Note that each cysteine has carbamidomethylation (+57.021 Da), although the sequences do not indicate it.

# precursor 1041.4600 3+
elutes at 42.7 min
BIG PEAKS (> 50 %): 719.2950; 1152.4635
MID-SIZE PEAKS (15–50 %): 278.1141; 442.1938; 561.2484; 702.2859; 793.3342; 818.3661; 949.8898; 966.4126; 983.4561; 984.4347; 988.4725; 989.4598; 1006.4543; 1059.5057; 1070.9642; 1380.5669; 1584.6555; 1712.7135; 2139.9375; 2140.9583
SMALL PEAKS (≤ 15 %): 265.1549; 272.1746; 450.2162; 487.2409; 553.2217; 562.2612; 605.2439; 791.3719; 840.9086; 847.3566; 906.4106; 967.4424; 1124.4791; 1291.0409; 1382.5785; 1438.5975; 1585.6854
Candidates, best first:
1. DMPALHDADGEPMGFQWLQPDSAAYNVF (strong, 90%)
Modified residues: none
Precursor mass error: -0.1 ppm
Precursor neutral mass: 3121.358 Da
Peptide ends: one end was not made by the enzyme
Order not shown by the fragments: D1-D9, G10-E11, P12-M13, P20-A24, Y25-N26, V27-F28
Fragment assignments: 265.15 y2 | 983.46 y9 | 966.41 b9 | 1152.46 b11 | 1380.57 b13 | 719.30 b14^2 | 1584.66 b15 | 1712.71 b16 | 949.89 b17^2 | 1006.45 b18^2 | 2139.94 b19 | 1291.04 b24^2 | 1124.48 a11 | 278.11 YN internal | 442.19 PDSAA internal | 561.25 PMGFQ internal | 2140.96 b19 13C

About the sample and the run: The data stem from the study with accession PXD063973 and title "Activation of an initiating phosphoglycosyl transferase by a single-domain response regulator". The biological material was derived from Myxococcus xanthus DK 1622. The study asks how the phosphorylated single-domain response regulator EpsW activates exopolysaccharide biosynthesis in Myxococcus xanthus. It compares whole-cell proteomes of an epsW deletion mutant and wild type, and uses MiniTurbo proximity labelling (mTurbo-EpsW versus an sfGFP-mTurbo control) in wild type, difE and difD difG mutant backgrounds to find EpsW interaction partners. Experimental condition: strain: DK1622 background; material: cells. The peptides come from proteins digested with trypsin. The fragmentation method was HCD, and the measurements were made on Orbitrap Exploris 480.